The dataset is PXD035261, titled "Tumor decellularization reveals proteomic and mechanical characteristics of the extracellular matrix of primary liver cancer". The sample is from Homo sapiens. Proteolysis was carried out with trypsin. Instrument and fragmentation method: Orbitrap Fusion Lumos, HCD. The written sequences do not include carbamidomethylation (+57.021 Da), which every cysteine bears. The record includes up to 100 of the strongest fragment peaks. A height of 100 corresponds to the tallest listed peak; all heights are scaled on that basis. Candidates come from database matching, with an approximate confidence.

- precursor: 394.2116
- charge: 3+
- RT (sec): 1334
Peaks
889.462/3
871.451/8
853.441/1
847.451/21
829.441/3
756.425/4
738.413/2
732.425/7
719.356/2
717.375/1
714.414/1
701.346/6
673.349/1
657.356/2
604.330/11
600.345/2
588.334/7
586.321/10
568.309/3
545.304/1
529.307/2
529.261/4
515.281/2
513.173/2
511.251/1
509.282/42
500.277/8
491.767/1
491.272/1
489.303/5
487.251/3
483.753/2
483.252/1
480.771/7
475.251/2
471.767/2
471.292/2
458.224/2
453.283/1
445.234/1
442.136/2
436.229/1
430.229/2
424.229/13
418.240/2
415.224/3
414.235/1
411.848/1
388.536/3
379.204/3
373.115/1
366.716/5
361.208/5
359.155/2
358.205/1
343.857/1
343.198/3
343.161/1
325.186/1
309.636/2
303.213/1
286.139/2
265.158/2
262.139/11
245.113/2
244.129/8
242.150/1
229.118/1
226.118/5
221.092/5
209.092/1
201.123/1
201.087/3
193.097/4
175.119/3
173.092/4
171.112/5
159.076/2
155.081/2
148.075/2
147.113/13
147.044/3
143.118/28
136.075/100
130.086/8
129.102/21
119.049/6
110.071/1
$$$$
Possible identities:
1) YGIDKDKVDK | almost certain, 99%
Modifications: none; Monoisotopic mass: 1179.6136 Da; Mass error: -0.5 ppm; Intensity explained: 76%; Backbone bonds with an ion: 9 of 9; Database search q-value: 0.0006; Protein's organism: Homo sapiens; Order not shown by the fragments: none
Peak labels: y1-H2O (129.102) | y1-NH3 (130.086) | imm. Y (136.075) | internal GI-CO (143.118) | y1 (147.113) | internal GI (171.112) | a2 (193.097) | internal ID-CO (201.123) | b2 (221.092) | internal ID (229.118) | y2-H2O (244.129) | y2-NH3 (245.113) | y2 (262.139) | internal GID (286.139) | y3-H2O (343.198) | y6-NH3(2+) (358.205) | internal DKD (359.155) | y3 (361.208) | y6(2+) (366.716) | parent-NH3(3+) (388.536) | internal GIDK (414.235) | y7-H2O(2+) (415.224) | y7(2+) (424.229) | internal DKVD (458.224) | y4-H2O (471.292) | y8-H2O(2+) (471.767) | y8(2+) (480.771) | internal DKDK (487.251) | y4 (489.303) | y9-H2O(2+) (500.277) | y9(2+) (509.282) | y5-H2O (586.321) | y5 (604.330) | y6-H2O (714.414) | y6 (732.425) | y7-H2O (829.441) | y7 (847.451)